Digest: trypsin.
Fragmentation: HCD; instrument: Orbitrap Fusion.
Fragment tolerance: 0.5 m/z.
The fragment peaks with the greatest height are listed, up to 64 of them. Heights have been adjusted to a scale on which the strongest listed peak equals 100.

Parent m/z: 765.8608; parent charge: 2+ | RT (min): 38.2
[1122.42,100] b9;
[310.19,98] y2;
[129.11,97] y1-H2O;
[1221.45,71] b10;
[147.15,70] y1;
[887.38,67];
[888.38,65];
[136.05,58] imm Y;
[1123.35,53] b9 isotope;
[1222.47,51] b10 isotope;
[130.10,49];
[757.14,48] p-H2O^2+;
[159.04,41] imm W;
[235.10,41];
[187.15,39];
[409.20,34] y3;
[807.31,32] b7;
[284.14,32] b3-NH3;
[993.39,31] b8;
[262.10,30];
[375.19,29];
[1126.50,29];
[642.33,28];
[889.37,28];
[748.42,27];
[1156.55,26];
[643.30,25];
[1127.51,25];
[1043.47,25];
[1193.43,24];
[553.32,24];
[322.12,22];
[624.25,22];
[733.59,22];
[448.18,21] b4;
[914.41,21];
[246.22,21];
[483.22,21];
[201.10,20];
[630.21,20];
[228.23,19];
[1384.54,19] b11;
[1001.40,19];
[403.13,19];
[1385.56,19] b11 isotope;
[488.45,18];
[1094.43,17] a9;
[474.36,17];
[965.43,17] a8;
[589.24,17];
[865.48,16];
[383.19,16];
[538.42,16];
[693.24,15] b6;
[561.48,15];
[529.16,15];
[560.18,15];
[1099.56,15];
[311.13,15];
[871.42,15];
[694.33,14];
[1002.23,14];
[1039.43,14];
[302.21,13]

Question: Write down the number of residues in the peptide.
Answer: 12 residues long.

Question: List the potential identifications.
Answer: GRSFMNNWEVYK [high, 99%]

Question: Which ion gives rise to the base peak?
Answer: For m/z 1122.42, the assignment is b9: the first 9 residues (GRSFMNNWE), charge 1+.

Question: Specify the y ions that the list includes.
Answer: y1, y2 and y3.